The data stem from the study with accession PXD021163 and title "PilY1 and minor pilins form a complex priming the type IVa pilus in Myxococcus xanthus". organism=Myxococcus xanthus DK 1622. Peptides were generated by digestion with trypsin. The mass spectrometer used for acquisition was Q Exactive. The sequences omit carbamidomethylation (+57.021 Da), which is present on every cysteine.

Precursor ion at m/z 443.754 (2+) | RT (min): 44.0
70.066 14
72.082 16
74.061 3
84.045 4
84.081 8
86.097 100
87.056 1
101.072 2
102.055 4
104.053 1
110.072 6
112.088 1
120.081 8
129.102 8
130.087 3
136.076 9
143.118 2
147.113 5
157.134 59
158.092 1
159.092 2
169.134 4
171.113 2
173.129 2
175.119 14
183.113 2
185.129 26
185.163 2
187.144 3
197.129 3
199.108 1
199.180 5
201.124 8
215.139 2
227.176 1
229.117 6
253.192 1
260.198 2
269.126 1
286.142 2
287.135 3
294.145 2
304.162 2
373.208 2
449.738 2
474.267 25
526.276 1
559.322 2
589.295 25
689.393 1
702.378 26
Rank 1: ALLDGIER
Estimated confidence: firm
Alternatives: none found
Modifications: none
Explained intensity: 72%
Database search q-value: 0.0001
Taxon: Myxococcus xanthus
Neutral mass: 885.493 Da
Order not fixed by the main ion series: A1-L2, G5-I6
Fragment ions:
84.05: imm(E-H2O)
86.10: imm(L/I)
102.06: imm(E)
112.09: imm(R-NH3)
143.12: internal GI-CO
157.13: a2+
158.09: y1-NH3+
171.11: internal GI
175.12: y1+
185.13: b2+
199.18: internal LL-CO
201.12: internal LD-CO
227.18: internal LL
229.12: internal LD
286.14: y5-H2O++
287.14: y2-NH3+
304.16: y2+
474.27: y4+
589.30: y5+
702.38: y6+